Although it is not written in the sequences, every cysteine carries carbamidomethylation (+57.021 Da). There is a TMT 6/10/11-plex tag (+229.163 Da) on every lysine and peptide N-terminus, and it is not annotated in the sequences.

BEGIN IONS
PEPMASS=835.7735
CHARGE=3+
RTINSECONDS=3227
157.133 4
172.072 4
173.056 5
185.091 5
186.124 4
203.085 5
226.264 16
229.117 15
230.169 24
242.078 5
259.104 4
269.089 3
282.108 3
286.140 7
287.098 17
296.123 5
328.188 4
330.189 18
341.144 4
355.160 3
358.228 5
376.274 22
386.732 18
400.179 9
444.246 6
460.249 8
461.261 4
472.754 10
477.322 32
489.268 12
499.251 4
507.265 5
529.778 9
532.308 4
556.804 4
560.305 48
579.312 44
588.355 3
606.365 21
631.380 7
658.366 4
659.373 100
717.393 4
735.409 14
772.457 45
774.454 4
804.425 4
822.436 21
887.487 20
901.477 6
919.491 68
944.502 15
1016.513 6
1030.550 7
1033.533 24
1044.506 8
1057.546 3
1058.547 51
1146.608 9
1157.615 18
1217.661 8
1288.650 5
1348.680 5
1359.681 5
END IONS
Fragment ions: 376.274: y1 +K, 477.322: y2 +T, 606.365: y3 +E, 735.409: y4 +E, 822.436: y5 +S, 919.491: y6 +P, 460.249: y6^2, 1033.533: y7 +N, 1146.608: y8 +I, 1217.661: y9 +A, 358.228: b2 +GA, 489.268: b3 +M, 560.305: b4 +A, 659.373: b5 +V, 772.457: b6 +I, 887.487: b7 +D, 944.502: b8 +G, 1058.547: b9 +N, 1157.615: b10 +V, 1288.650: b11 +M, 1359.681: b12 +A, 588.355: y3-H2O, 717.393: y4-H2O, 804.425: y5-H2O, 901.477: y6-H2O, 1016.513: y7-NH3, 532.308: a4, 631.380: a5, 1030.550: a9, 172.072: int. GN, 173.056: int. DG, 185.091: int. PS, 203.085: int. AM, 229.117: int. ID, 286.140: int. IDG, 287.098: int. DGN, 328.188: int. VID, 400.179: int. IDGN, 230.169: whole tag
Putative peptide: GAMAVIDGNVMAINPSEETK (very high, 99%)
Elemental formula: C101[13C]8H183N25[15N]2O35S2 | Precursor mass error: -1.3 ppm | From protein: Clustered mitochondria protein homolog (CLUH, O75153) | Location: 396-415 | Precursor neutral mass: 2504.299 Da

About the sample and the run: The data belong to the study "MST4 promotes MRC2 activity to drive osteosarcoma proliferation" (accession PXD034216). Organism of origin: Homo sapiens. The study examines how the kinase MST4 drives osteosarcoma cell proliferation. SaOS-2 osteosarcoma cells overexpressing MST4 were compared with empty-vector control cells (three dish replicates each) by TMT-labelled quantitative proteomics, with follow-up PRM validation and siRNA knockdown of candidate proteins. Recorded for this sample: strain: SaOS-2; material: osteosarcoma cells; tmt mix: MST4 overexpression and empty vector control, three replicates each. Protein digestion was performed with trypsin. Measured on Orbitrap Fusion (HCD).